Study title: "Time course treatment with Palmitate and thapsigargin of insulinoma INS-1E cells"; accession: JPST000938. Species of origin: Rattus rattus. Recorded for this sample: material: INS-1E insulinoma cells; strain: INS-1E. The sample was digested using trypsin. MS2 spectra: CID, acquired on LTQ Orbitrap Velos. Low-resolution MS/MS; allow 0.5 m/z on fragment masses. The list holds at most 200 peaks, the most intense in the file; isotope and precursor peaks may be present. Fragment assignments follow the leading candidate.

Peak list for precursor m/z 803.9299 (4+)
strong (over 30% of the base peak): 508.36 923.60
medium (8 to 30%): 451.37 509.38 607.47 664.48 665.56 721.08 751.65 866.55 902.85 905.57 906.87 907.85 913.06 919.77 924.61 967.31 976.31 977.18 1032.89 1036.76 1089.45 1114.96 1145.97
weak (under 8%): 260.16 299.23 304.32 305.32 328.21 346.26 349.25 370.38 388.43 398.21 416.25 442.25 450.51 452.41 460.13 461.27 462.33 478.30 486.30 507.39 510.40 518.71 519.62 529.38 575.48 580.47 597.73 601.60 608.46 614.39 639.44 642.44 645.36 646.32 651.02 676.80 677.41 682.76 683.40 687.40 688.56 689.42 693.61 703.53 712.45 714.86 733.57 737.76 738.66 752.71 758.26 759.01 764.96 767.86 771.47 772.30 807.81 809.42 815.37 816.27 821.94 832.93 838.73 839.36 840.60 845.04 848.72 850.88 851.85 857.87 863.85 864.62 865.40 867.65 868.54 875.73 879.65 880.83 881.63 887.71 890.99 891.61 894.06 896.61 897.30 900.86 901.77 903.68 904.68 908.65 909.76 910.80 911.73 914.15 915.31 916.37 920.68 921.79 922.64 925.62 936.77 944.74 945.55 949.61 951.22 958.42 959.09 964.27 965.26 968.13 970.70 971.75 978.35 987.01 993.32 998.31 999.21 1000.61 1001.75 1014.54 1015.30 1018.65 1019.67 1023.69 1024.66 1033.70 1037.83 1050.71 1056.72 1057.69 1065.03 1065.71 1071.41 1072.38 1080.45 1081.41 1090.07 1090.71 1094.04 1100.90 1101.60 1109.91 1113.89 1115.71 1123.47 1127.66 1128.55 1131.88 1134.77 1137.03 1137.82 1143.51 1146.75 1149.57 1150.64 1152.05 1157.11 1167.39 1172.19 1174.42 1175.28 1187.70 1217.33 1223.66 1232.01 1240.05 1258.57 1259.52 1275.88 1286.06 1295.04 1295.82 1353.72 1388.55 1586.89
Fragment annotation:
m/z 451.37: y1+
m/z 508.36: y2+
m/z 607.47: y3+
m/z 664.48: y4+
m/z 751.65: y5+
m/z 866.55: y6+
m/z 923.60: y7+
m/z 1036.76: y8+
m/z 478.30: b4+
m/z 919.77: b12++
m/z 976.31: b13++
m/z 1032.89: b14++
m/z 1089.45: b15++
m/z 1145.97: b16++
m/z 905.57: y7-H2O+
m/z 1018.65: y8-H2O+
m/z 967.31: b13-H2O++
m/z 906.87: y19-H2O+++ or y19-NH3+++
m/z 452.41: y1+ 13C
m/z 509.38: y2+ 13C
m/z 608.46: y3+ 13C
m/z 665.56: y4+ 13C
m/z 867.65: y6+ 13C
m/z 924.61: y7+ 13C
m/z 1019.67: y8-H2O+ 13C
m/z 1037.83: y8+ 13C
Leading candidate: (+42.01)-SSM(+15.99)NPEYDYLFK(+304.21)LLLIGDSGVGK(+304.21)
Assignment confidence: very high
Competing matches: none close
Modified residues: acetylation on the N-terminus, oxidation on M3, an iTRAQ 8-plex tag on K12 and an iTRAQ 8-plex tag on K23 | Monoisotopic mass: 3211.6936 Da | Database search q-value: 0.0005 | Order not fixed by the main ion series: S1-N4, P5-K12